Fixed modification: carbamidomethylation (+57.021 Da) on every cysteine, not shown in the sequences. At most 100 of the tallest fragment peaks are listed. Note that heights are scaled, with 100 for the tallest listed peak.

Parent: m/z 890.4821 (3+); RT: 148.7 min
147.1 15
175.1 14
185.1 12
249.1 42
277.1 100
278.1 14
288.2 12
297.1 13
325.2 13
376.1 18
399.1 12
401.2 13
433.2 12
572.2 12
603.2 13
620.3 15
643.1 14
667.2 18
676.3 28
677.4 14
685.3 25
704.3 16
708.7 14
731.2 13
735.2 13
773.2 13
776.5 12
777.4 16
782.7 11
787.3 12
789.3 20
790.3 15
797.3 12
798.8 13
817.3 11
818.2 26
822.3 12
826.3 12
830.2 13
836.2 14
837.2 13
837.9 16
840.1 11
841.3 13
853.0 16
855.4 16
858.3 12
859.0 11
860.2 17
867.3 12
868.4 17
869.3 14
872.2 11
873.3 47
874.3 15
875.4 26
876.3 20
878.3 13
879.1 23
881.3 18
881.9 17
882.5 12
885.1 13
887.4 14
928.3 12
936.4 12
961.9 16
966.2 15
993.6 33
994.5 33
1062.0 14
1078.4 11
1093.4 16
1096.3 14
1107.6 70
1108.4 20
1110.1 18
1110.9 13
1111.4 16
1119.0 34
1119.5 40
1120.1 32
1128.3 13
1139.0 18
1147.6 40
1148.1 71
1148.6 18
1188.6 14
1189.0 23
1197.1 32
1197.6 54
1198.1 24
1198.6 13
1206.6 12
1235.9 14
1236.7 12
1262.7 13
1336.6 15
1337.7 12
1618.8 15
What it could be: {"FEVGPGAAVHSPLATQNGFLQFLLR": "99%"}
Chemical formula: C124H189N33O33
Theoretical neutral mass: 2668.4126 Da
Share of listed intensity explained: 33%
Source protein: MKIAA4127 protein (Bltp3a, Q570Z6)
Position in protein: 1334-1358
Protein's organism: Mus musculus
Measured neutral mass: 2668.424 Da
Residues whose order the peaks leave open: F1-E2, P5-H10, S11-L13, T15-Q16, Q21-F22
Assignments: 175.1 y1+; 249.1 a2+; 277.1 b2+; 288.2 y2+; 376.1 b3+; 401.2 y3+; 433.2 b4+; 676.3 y5+; 677.4 y5+ isotope; 704.3 y12++; 789.3 y6+; 853.0 y15++; 867.3 b18++; 936.4 y7+; 993.6 y8+; 1107.6 y9+; 1119.5 y21++; 1148.1 y22++; 1197.6 y23++; 1262.7 b13+; 1336.6 y11+; 1337.7 y11+ isotope

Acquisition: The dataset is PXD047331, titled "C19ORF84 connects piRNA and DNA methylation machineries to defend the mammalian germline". The sample originates from Mus musculus. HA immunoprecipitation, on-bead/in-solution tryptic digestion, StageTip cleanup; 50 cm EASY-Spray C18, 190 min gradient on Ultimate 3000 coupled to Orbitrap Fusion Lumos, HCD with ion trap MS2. Proteins were cut into peptides with trypsin. The spectra come from Orbitrap Fusion Lumos, and fragmentation was by HCD. Fragment m/z values are accurate only to about 0.5.